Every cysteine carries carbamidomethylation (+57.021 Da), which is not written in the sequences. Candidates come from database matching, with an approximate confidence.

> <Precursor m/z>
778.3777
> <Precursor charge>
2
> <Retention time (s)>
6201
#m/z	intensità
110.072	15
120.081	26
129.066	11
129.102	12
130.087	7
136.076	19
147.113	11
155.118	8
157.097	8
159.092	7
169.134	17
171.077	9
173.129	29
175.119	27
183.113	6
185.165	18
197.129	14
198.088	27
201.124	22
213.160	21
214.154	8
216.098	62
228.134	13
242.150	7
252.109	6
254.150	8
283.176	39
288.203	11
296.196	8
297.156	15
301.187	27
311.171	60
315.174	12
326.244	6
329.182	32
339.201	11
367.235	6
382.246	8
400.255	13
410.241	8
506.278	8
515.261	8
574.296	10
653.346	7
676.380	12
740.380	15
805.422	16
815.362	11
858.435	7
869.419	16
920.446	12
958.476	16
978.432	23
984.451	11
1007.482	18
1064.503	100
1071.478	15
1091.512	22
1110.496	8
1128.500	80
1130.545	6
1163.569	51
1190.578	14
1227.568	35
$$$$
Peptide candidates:
1. GASIVGSDESFAM(ox)IR (0.99)
Mods: oxidation on M13
Molecular formula: C65H106N18O24S
Calculated monoisotopic mass: 1554.7348 Da
Error: +3.9 ppm
Explained intensity: 58%
Cleavages seen: 12 of 14
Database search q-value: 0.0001
Source protein: Probable succinyl-CoA:3-ketoacid coenzyme A transferase, mitochondrial (C05C10.3, Q09450)
Organism: Caenorhabditis elegans
Observed mass: 1554.741 Da
What each peak is: 175.119 = y1 +R, 288.203 = y2 +I, 506.278 = y4 +AM(ox), 653.346 = y5 +F, 740.380 = y6 +S, 869.419 = y7 +E, 984.451 = y8 +D, 1071.478 = y9 +S, 1128.500 = y10 +G, 1227.568 = y11 +V, 129.066 = b2 +GA, 216.098 = b3 +S, 329.182 = b4 +I, 676.380 = y6-64, 805.422 = y7-64, 920.446 = y8-64, 1007.482 = y9-64, 1064.503 = y10-64, 1110.496 = y10-18, 1163.569 = y11-64, 198.088 = b3-18, 311.171 = b4-18, 410.241 = b5-18, 301.187 = a4, 120.081 = immonium F

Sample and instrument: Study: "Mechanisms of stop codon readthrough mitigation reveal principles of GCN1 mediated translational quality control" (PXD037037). Organisms in this study: Caenorhabditis elegans and Homo sapiens. The study examines how metazoan cells clear proteins made by stop codon readthrough into the 3′UTR, involving the BAG6 chaperone complex and the ribosome collision sensor GCN1. Proteomics covers affinity pull-downs (GFP-Trap interactome and mRNA pull-down of a YFP reporter) from C. elegans and samples from human HEK293 cells. The digesting enzyme was trypsin. Precursors were fragmented using HCD; instrument: Q Exactive HF.